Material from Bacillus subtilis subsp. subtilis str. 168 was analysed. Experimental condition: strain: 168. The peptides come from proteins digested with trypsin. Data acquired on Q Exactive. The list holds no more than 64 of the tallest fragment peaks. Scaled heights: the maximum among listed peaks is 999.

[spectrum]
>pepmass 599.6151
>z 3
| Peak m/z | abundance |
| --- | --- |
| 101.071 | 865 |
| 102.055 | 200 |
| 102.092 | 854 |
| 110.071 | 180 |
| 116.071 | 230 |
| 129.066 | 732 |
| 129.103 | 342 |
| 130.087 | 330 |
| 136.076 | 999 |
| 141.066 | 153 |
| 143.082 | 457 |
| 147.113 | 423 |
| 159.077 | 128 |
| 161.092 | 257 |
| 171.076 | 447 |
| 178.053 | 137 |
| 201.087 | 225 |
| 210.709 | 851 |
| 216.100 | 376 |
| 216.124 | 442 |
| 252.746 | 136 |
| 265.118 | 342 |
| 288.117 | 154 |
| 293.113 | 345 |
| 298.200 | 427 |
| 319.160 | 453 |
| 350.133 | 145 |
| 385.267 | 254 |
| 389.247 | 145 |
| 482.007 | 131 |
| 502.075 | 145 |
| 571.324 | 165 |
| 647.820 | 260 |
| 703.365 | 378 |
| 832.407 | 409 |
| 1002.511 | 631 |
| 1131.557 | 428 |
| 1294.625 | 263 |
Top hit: GASTGEYEAVELRDGDK 99%
Modifications: none
Molecular formula: C74H117N21O31
Theoretical neutral mass: 1795.8224 Da
Share of listed intensity explained: 62%
Bonds covered: 9 of 16
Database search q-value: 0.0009
Protein's organism: Bacillus subtilis
Precursor neutral mass: 1795.823 Da
Cleavage: one end was not made by the enzyme
Order not fixed by the main ion series: G1-A2, T4-E6, A9-V10, L12-D14, G15-D16
Fragment annotation:
| m/z | ion |
|---|---|
| 136.076 | imm(Y) |
| 101.071 | a2 |
| 129.066 | b2 |
| 1002.511 | y9 |
| 319.160 | y3 |
| 1131.557 | y10 |
| 147.113 | y1 |
| 832.407 | y7 |
| 703.365 | y6 |
| 216.100 | b3 |
| 293.113 | internal-EY |
| 129.103 | y1-H2O |
| 265.118 | internal-EY-CO |
| 130.087 | y1-NH3 |
| 1294.625 | y11 |
| 647.820 | y11++ |
| 201.087 | internal-EA |
| 102.055 | imm(E) |
| 288.117 | internal-TGE |
| 141.066 | internal-AS-H2O |
| 350.133 | internal-GEY |
| 159.077 | internal-AS |